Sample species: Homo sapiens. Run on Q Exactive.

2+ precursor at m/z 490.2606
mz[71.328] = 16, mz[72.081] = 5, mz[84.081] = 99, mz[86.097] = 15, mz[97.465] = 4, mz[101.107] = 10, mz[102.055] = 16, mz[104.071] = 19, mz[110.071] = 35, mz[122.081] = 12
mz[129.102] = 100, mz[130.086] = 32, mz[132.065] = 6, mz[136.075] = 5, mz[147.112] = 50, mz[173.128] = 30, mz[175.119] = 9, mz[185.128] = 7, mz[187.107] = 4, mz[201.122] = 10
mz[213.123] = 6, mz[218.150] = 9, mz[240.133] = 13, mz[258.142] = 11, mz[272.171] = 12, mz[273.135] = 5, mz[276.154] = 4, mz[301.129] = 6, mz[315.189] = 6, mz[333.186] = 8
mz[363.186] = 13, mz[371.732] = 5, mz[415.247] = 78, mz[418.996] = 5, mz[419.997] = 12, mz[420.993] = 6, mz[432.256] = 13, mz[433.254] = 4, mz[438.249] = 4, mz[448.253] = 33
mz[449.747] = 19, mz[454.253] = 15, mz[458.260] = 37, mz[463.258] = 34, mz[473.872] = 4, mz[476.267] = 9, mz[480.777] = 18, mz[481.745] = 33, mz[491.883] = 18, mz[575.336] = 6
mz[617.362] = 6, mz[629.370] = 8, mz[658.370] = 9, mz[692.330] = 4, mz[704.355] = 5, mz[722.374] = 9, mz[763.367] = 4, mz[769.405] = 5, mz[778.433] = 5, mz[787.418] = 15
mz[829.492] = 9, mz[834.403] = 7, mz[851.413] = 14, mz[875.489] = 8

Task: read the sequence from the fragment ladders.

The precursor has m/z 490.2606 and charge 2+, which gives a neutral mass of 978.507 Da.

y ions read from the C-terminal end; the starting point is water plus a proton (19.018):
y1 147.112: +128.094 = K
y2 276.154: +129.042 = E
y3 363.186: +87.032 = S
y4 476.267: +113.081 = L/I
y5 575.336: +99.069 = V
y6 722.374: +147.038 = M(+15.99)
y7 851.413: +129.039 = E
Remainder from the last y ion to MH+: 128.10 = K

b ladder (N-terminus first), start = proton (1.007):
b2 258.142: +257.135 = a gap that could be A + W, or E + K, or R + T
b 704.355: +446.213 = unidentified residues
Going from the last b ion to the whole peptide (MH+ minus water): 257.15 = a gap that could be E + K, or R + T

Peptide match KEM[Oxidation]VLSEK; calc. mass 978.506 Da. The steps do not tell L from I, so the letters chosen there are not shown by the ladders.

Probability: 99%
Ions assigned:
72.081 immonium V
84.081 immonium K-17
86.097 immonium L/I
101.107 a1
102.055 immonium E
129.102 y1-18
130.086 y1-17
147.112 y1
240.133 b2-18
258.142 b2
276.154 y2
363.186 y3
458.260 y4-18
476.267 y4
481.745 precursor-17(2+)
575.336 y5
658.370 y6-64
704.355 b6
722.374 y6
769.405 b7-64
787.418 y7-64
851.413 y7